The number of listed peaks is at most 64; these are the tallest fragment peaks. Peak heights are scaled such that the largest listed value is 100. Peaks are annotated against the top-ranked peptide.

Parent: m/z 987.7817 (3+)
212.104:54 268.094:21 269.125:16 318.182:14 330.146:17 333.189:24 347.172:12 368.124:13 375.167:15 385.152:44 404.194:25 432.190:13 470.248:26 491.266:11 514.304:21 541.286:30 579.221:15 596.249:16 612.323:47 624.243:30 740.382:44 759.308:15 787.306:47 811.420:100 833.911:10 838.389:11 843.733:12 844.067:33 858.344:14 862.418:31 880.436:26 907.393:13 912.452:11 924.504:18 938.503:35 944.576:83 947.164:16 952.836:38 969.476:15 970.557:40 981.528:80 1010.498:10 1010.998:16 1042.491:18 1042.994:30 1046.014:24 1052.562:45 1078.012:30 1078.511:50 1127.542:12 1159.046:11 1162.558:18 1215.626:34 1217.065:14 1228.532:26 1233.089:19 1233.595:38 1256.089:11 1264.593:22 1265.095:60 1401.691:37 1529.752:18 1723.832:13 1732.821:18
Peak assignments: 333.189 = y3 +SAR, 470.248 = y4 +H, 541.286 = y5 +A, 612.323 = y6 +A, 740.382 = y7 +Q, 811.420 = y8 +A, 924.504 = y9 +I, 981.528 = y10 +G, 491.266 = y10^2+, 1052.562 = y11 +A, 1215.626 = y12 +Y, 1401.691 = y14 +GE, 1529.752 = y15 +Q, 833.911 = y16^2+ +H, 1723.832 = y17 +G, 862.418 = y17^2+, 969.476 = y19^2+ +N(deam)V, 1042.994 = y20^2+ +M(ox), 1078.511 = y21^2+ +A, 1217.065 = y23^2+ +NY, 269.125 = b3 +GPN, 432.190 = b4 +Y, 404.194 = a4, 212.104 = PN internal, 375.167 = PNY internal
Possible sequences:
  GPNYPNYAM(ox)N(deam)VGHQGEYAGIAQAAHSAR	0.40
  GPNYPNYAM(ox)NVGHQGEYAGIAQAAHSAR isolated at M+1	0.25
  GPNYPN(deam)YAM(ox)NVGHQGEYAGIAQAAHSAR	0.25
Precursor neutral mass: 2960.323 Da

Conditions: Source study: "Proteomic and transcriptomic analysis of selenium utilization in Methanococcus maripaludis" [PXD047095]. Organism(s): Methanococcus maripaludis. Experimental condition: strain: JJ (DSM 2067); genome: CP026606; material: cells; medium: McSe medium. The protease used was trypsin. Acquired on Q Exactive with HCD.